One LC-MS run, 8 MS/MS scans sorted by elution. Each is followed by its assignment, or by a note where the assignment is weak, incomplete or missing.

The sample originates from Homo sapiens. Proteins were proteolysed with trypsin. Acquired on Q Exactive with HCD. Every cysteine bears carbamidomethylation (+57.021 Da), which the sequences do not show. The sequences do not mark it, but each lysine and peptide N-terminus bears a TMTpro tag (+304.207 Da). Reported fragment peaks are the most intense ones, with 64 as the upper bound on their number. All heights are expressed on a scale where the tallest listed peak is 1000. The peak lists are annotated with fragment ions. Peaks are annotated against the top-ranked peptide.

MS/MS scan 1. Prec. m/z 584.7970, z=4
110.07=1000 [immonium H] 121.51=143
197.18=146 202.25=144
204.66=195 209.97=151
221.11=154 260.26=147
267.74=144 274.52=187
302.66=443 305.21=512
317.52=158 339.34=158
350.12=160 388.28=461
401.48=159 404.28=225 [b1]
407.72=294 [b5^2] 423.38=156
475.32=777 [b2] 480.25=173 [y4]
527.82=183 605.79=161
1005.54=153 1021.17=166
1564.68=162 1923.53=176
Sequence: VAHSDKPGSTS[+79.9663]TASFR
Estimated confidence: 25%
Other contenders: VAHSDKPGS[+79.9663]TSTASFR (20%); VAHSDKPGSTST[+79.9663]ASFR (20%); VAHSDKPGST[+79.9663]STASFR (15%)
The peaks do not settle the modification site.

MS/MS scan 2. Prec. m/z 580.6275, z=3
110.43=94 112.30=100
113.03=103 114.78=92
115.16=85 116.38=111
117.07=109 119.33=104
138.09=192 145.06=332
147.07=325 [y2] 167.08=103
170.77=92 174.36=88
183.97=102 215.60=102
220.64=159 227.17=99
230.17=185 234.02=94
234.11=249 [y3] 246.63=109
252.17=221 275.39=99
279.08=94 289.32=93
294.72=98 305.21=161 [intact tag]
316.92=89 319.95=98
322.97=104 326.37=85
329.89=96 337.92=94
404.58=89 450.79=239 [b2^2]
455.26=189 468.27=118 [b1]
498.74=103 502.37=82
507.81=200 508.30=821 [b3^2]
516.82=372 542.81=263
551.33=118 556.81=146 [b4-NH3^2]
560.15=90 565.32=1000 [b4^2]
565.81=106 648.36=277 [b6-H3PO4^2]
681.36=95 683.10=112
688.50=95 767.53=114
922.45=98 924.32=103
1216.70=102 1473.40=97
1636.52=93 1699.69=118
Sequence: YKDNPS[+79.9663]ISGA
Estimated confidence: 99%
Formula: C61[13C]14H121N14[15N]4O26P; Error: -10.4 ppm; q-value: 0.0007

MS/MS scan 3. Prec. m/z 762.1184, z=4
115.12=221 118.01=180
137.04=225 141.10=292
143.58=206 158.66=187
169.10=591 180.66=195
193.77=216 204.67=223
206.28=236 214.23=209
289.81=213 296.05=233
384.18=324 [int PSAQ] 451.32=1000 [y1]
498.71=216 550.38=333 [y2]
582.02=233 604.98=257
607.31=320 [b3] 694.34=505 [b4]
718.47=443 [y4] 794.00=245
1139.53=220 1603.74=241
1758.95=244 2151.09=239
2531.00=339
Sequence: ACASPSAQVEGS[+79.9663]PVAGSDGSQPAVK
Estimated confidence: 25%
Other contenders: ACASPS[+79.9663]AQVEGSPVAGSDGSQPAVK (20%); ACASPSAQVEGSPVAGS[+79.9663]DGSQPAVK (5%); ACASPSAQVEGSPVAGSDGS[+79.9663]QPAVK (5%)
The peaks do not settle the modification site.

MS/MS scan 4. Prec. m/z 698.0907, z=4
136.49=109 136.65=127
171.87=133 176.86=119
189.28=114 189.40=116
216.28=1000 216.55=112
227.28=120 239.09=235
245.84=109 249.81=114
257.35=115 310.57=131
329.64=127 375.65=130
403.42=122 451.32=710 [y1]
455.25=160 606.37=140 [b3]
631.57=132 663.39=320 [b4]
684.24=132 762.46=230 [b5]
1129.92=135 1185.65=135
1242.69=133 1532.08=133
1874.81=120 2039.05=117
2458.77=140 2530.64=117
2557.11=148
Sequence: STIGVM[+15.9949]VTAS[+79.9663]HNPEEDNGVK
Estimated confidence: 40%
Other contenders: STIGVM[+15.9949]VT[+79.9663]ASHNPEEDNGVK (20%)
The peaks do not settle the modification site.

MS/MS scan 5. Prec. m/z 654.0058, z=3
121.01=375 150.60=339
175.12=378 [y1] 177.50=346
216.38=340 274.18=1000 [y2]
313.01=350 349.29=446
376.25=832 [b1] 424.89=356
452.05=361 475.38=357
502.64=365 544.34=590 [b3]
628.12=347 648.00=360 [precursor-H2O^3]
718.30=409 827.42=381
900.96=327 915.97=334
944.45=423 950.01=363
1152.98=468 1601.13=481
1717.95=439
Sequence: APAPAPPGTVT[+79.9663]QVDVR
Estimated confidence: 60%
Other contenders: APAPAPPGT[+79.9663]VTQVDVR (25%)
The peaks do not settle the modification site.

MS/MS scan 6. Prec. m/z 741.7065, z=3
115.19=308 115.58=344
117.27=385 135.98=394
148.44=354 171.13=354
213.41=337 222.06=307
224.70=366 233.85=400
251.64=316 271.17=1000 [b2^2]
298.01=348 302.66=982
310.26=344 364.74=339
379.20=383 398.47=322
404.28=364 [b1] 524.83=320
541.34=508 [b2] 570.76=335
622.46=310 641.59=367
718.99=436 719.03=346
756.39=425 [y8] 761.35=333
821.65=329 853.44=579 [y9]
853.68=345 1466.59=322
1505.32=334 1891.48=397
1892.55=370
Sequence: VHAYFAPVT[+79.9663]PPPSVGGSR
Estimated confidence: 30%
Other contenders: VHAY[+79.9663]FAPVTPPPSVGGSR (30%)
The peaks do not settle the modification site.

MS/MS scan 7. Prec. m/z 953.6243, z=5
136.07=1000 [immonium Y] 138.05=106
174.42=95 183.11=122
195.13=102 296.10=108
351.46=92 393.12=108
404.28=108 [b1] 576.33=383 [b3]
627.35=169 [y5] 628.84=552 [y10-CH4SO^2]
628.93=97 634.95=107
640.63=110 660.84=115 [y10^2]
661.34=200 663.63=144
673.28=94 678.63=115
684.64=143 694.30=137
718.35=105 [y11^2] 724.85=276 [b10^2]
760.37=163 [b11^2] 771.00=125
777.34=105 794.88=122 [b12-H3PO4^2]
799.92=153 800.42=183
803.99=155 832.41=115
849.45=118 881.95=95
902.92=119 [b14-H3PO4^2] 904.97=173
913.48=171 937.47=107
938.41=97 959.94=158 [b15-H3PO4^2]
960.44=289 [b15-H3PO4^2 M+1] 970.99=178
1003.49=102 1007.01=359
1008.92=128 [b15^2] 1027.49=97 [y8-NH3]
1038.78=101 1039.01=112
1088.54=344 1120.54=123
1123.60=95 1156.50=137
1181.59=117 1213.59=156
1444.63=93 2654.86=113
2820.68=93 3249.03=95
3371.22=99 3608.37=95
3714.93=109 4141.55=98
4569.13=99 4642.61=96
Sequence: VGDTEGEYHRAS[+79.9663]SENCYSVYADQVNIDYLM[+15.9949]NRPQNLR
Estimated confidence: 75%
Other contenders: VGDTEGEYHRASS[+79.9663]ENCYSVYADQVNIDYLM[+15.9949]NRPQNLR (10%)
The peaks do not settle the modification site.

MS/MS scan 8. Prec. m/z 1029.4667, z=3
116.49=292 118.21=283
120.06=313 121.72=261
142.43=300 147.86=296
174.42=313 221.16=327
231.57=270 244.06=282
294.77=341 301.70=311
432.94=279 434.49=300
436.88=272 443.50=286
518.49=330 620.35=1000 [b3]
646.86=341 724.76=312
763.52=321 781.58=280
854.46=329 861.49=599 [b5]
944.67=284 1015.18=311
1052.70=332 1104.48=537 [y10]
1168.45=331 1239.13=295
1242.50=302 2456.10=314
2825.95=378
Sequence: SLDIQPS[+79.9663]SEGLGPTSEPFPSSDDSPR
Estimated confidence: 25%
Other contenders: SLDIQPSS[+79.9663]EGLGPTSEPFPSSDDSPR (20%); SLDIQPSSEGLGPTS[+79.9663]EPFPSSDDSPR (10%); SLDIQPSSEGLGPT[+79.9663]SEPFPSSDDSPR (5%)
The peaks do not settle the modification site.